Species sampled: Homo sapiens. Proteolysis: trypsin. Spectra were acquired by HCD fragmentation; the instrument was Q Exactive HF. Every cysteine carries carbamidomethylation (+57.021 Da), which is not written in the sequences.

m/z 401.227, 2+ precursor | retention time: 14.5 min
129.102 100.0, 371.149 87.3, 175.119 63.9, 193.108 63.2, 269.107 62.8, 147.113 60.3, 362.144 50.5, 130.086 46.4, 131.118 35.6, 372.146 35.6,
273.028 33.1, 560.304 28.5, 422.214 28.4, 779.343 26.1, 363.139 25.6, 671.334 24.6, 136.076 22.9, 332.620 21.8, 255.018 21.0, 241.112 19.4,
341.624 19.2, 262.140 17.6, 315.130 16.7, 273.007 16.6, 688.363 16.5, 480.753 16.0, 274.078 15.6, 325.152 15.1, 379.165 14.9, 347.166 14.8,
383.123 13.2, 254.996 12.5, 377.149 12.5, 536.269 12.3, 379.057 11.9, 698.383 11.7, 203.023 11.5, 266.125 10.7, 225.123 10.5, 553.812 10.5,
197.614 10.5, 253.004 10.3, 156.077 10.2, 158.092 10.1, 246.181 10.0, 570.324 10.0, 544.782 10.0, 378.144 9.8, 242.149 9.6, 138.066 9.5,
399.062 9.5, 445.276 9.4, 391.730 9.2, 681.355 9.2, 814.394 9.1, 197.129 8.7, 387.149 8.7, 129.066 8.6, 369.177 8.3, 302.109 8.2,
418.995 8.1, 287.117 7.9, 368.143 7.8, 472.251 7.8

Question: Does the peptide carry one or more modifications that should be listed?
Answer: The answer is no.

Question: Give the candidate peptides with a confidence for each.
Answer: LQDAQVK [98%]

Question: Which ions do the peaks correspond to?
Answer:
147.113 → y1+
246.181 → y2+
445.276 → y4+
560.304 → y5+
688.363 → y6+
242.149 → b2+
129.102 → y1-H2O+
130.086 → y1-NH3+
671.334 → y6-NH3+
225.123 → b2-NH3+